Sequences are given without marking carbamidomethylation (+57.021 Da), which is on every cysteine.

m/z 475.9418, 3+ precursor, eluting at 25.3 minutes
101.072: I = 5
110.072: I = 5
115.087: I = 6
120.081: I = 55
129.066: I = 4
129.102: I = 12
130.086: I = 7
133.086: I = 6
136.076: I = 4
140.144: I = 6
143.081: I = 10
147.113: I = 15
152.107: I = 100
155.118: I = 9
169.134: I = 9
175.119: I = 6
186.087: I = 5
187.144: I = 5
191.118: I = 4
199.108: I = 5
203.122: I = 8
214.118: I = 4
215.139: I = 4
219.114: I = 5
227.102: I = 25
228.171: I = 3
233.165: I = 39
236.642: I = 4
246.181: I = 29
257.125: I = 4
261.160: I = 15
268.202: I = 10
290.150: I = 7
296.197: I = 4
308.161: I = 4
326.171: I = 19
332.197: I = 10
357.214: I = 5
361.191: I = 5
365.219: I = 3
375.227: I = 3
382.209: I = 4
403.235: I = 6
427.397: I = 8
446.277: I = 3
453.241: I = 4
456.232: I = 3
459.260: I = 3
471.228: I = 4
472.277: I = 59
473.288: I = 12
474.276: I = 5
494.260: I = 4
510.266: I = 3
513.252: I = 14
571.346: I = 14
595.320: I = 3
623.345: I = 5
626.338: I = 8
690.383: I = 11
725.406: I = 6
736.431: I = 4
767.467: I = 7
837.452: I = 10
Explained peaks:
101.072 → immonium Q
115.087 → int(AA-28)
120.081 → immonium F
129.066 → int(AG)
129.102 → y1-18
130.086 → y1-17
143.081 → int(AA)
147.113 → y1
186.087 → int(GQ)
191.118 → int(FA-28)
199.108 → int(PE-28)
214.118 → int(AAA)
219.114 → int(FA)
227.102 → int(PE)
228.171 → y2-18
233.165 → a2
236.642 → y4^2
246.181 → y2
257.125 → int(AGQ)
261.160 → b2
268.202 → int(K[+68.0262]V-28)
290.150 → int(FAA)
296.197 → int(K[+68.0262]V)
308.161 → int(VPE-18)
326.171 → int(VPE)
332.197 → b3
357.214 → y3-18
375.227 → y3
382.209 → int(GQK[+68.0262])
403.235 → b4
446.277 → a5
472.277 → y4
474.276 → b5
571.346 → y5
767.467 → y6
Suggested sequence: LFAAAGQK[+68.0262]VPEVK (prob. 0.99)
Calculated monoisotopic mass: 1424.8028 Da | Bond coverage: 10 of 12 | Source protein: Chaperone protein HtpG (htpG, P0A6Z5) | Residues: 553-565 | Precursor neutral mass: 1424.804 Da | Residues whose order the peaks leave open: L1-F2, G6-Q7

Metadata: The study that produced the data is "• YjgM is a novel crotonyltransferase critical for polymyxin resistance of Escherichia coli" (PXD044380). The sample was obtained from Escherichia coli. Experimental condition: material: whole-cell protein; genotype: wild type; extract: crotonyl-lysine peptide enrichment. Digestion was done with trypsin. Instrument: Q Exactive (fragmentation by HCD).